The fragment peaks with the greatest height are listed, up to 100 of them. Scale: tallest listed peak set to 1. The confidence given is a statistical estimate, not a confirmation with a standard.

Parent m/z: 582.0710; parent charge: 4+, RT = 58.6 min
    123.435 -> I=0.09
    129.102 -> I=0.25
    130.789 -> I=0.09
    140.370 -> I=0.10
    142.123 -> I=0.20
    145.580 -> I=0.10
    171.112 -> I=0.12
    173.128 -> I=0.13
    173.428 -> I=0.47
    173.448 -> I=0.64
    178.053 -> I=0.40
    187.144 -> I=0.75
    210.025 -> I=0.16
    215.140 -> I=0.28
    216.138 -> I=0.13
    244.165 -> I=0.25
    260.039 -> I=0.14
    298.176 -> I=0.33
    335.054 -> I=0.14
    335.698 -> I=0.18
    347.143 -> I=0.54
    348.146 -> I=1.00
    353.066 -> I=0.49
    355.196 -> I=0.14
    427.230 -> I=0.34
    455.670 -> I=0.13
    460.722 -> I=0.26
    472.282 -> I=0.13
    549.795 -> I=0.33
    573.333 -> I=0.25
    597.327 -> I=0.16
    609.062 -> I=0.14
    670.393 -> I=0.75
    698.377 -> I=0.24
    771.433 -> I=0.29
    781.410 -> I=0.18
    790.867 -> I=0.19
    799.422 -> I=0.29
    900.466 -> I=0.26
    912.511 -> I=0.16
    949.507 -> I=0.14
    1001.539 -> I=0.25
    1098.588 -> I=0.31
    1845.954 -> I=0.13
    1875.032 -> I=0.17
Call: LTTLPEKEITTPTETPNSKPK
Match probability: 0.90
Modifications: none | Mass error: +3.2 ppm | Bond coverage: 9 of 20 | Neutral mass: 2324.255 Da
Peaks accounted for: 129.10 y1-H2O+ | 187.14 a2+ | 215.14 b2+ | 244.17 y2+ | 298.18 b3-H2O+ | 335.70 y6++ | 355.20 int. PEK | 427.23 int. PNSK | 472.28 int. KEIT | 549.80 y10++ | 573.33 y5+ | 597.33 int. PEKEI | 670.39 y6+ | 698.38 y13-H2O++ | 771.43 y7+ | 900.47 y8+ | 912.51 b8+ | 1001.54 y9+ | 1098.59 y10+

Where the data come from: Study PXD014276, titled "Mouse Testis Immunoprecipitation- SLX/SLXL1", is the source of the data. The biological material was derived from Mus musculus. Sample conditions: material: testis lysate; treatment: SLX/SLXL1 antibody immunoprecipitation. Cleavage enzyme: trypsin. The technique used to fragment the peptides was HCD.